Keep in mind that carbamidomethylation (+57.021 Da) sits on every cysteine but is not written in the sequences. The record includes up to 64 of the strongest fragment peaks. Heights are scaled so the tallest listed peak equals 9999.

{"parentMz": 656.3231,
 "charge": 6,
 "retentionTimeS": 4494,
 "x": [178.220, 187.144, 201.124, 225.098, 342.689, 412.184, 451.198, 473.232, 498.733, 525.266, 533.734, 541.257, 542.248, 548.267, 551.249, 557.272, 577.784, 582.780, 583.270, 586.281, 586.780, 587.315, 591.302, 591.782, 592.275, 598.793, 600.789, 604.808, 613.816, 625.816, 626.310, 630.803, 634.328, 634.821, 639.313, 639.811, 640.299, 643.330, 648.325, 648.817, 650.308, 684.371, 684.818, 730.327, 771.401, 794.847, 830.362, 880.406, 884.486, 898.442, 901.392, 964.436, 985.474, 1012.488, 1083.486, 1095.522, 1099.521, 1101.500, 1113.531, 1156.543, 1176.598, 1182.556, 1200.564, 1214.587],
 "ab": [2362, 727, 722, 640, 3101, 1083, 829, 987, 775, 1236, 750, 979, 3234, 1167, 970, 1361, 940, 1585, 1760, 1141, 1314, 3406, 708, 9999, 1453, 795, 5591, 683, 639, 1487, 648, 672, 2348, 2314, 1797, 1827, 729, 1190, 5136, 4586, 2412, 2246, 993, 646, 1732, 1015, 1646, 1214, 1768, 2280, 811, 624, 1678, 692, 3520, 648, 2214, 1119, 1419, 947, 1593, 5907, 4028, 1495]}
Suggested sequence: SHNASLHPTPEQCEAVSK[GG]FIGECK[GG]ILSPPDISR (35%)
Measured neutral mass: 3931.895 Da
Marked peaks: 587.32 (y5) | 684.37 (y6) | 342.69 (y6++) | 771.40 (y7) | 884.49 (y8) | 225.10 (b2) | 473.23 (b9++) | 586.28 (b11++) | 650.31 (b12++) | 730.33 (b13++) | 794.85 (b14++) | 830.36 (b15++) | 586.78 (b11++ isotope)

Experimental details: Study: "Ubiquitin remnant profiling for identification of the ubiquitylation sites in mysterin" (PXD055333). Biological source: Homo sapiens. Recorded for this sample: strain: HEK293T; material: cells; genotype: mysterin RZ finger mutant (H4509A) overexpression; extract: K-ε-GG ubiquitin remnant peptide enrichment. The enzyme used for digestion was trypsin. Acquisition details: instrument Orbitrap Fusion Lumos, fragmentation HCD.